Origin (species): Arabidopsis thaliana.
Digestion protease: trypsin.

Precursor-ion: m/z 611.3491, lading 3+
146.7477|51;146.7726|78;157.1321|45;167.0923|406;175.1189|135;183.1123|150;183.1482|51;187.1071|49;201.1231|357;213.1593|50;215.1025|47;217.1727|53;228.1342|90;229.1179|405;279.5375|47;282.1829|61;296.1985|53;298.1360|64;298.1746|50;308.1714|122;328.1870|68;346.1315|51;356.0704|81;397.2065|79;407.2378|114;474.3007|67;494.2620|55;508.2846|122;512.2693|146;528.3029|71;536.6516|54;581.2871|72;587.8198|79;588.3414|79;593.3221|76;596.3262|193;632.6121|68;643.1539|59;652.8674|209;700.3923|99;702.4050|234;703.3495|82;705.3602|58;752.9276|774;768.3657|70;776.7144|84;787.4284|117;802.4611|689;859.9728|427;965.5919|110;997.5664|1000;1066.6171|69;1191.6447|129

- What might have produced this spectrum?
  LDVTVLH[+57.0215]PLSPEVISR
Assignment confidence: high, 90%

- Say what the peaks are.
  175.1189 -> y1 | 474.3007 -> y4 | 700.3923 -> y6 | 787.4284 -> y7 | 997.5664 -> y9 | 1191.6447 -> y10 | 596.3262 -> y10++ | 652.8674 -> y11++ | 702.4050 -> y12++ | 752.9276 -> y13++ | 802.4611 -> y14++ | 859.9728 -> y15++ | 229.1179 -> b2 | 328.1870 -> b3 | 528.3029 -> b5 | 587.8198 -> y10-NH3++ | 201.1231 -> a2 | 187.1071 -> DV-CO internal | 213.1593 -> VL internal | 215.1025 -> DV internal | 298.1746 -> PLS internal | 308.1714 -> LH[+57.0215] internal | 407.2378 -> VLH[+57.0215] internal | 508.2846 -> TVLH[+57.0215] internal

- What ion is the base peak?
  The ion at m/z 997.5664 is y9, corresponding to the last 9 residues (PLSPEVISR), charge 1+.